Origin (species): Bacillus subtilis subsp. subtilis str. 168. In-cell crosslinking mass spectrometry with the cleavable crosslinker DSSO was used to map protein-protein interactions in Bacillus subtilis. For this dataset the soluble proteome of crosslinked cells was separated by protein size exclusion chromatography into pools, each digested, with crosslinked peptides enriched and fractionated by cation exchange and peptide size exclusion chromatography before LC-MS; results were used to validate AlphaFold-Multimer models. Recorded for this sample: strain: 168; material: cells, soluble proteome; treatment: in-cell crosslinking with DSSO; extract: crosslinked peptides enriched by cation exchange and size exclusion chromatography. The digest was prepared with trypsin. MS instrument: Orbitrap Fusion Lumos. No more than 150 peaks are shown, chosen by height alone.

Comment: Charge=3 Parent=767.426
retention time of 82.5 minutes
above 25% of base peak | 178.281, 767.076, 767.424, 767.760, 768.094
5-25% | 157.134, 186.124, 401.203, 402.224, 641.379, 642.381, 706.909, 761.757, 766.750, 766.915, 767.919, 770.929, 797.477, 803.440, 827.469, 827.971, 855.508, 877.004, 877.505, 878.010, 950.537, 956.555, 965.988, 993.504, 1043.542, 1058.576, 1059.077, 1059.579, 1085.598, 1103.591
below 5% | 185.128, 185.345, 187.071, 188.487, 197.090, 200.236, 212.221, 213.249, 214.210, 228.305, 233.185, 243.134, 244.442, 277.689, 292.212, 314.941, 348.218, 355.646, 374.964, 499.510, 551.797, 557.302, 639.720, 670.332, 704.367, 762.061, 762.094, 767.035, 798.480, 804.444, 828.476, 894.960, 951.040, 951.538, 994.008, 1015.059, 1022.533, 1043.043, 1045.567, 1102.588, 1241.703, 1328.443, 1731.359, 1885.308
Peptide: no confident match